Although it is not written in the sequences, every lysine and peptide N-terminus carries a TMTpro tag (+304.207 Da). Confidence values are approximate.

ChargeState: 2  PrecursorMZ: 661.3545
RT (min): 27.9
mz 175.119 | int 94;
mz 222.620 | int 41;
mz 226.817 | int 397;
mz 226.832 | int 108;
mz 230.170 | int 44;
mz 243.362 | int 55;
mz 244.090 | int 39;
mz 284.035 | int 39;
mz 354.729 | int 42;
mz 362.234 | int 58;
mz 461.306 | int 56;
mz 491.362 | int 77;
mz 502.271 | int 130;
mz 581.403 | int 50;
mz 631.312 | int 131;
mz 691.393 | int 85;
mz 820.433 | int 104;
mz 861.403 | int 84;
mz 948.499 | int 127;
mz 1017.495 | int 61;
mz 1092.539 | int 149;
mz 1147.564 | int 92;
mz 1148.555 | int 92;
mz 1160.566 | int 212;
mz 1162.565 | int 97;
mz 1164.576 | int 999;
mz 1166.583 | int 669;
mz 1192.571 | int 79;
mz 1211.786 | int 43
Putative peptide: GVTQ[Deamidated]EQAQR (almost certain, 98%)
Calculated monoisotopic mass: 1320.6958 Da
Backbone bonds with an ion: 6 of 8
Precursor neutral mass: 1320.694 Da
Residues the ladder does not order: T3-Q4, A7-Q8
Peak annotations: 631.312 [y5], 502.271 [y4], 948.499 [b6], 820.433 [b5], 175.119 [y1], 691.393 [b4], 861.403 [y7], 362.234 [b1], 461.306 [b2]

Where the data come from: For digestion, trypsin was used. Note that the instrument was Orbitrap Fusion Lumos.